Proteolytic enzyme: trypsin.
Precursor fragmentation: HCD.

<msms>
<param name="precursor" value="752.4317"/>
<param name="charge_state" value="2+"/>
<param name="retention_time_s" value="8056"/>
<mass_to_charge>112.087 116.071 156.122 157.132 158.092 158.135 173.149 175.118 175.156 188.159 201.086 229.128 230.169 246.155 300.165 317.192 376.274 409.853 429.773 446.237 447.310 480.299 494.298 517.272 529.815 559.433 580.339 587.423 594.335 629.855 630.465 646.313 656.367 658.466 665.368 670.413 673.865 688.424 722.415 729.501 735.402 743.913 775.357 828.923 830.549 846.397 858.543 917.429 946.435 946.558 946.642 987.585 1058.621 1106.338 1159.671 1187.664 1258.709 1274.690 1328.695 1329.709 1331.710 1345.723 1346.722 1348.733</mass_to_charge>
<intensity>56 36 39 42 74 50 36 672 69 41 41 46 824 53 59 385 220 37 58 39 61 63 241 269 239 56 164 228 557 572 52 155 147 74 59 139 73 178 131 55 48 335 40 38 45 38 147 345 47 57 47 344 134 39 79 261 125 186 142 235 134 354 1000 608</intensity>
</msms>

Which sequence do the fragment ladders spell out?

The precursor's neutral mass is 1502.849 Da, given m/z 752.4317 and charge 2+.

Beginning at water plus a proton (19.018), read the y ions from the C-terminus:
y1 175.118: +156.100 = R
y2 246.155: +71.037 = A
y3 317.192: +71.037 = A
y4 446.237: +129.045 = E
y5 517.272: +71.035 = A
y6 646.313: +129.041 = E
y7 775.357: +129.044 = E
y8 846.397: +71.040 = A
y9 917.429: +71.032 = A
Remainder from the last y ion to MH+: 586.43 = K(+229.16) with the terminal +229.16

b series, read from the N-terminus, beginning at a proton (1.007):
b1 587.423: +586.416 = K(+229.16) with the terminal +229.16
b2 658.466: +71.043 = A
b3 729.501: +71.035 = A
b4 858.543: +129.042 = E
b5 987.585: +129.042 = E
b6 1058.621: +71.036 = A
b7 1187.664: +129.043 = E
b8 1258.709: +71.045 = A
MH+ - H2O - last b ion: 227.14 = a gap consistent with A + R, or L/I + N, or Q + V

The peptide comes out as [TMT6plex]-K[TMT6plex]AAEEAEAAR, calculated mass 1502.846 Da.

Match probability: 0.99
Peak annotations: 112.087 is imm(R-NH3); 158.092 is y1-NH3; 175.118 is y1; 201.086 is AE internal; 229.128 is y2-NH3; 230.169 is intact tag; 246.155 is y2; 300.165 is y3-NH3; 317.192 is y3; 446.237 is y4; 494.298 is b5++; 517.272 is y5; 529.815 is b6++; 559.433 is a1; 587.423 is b1; 594.335 is b7++; 629.855 is b8++; 630.465 is a2; 646.313 is y6; 656.367 is b9-H2O++; 658.466 is b2; 665.368 is b9++; 729.501 is b3; 743.913 is parent-NH3++; 775.357 is y7; 830.549 is a4; 846.397 is y8; 858.543 is b4; 917.429 is y9; 987.585 is b5; 1058.621 is b6; 1159.671 is a7; 1187.664 is b7; 1258.709 is b8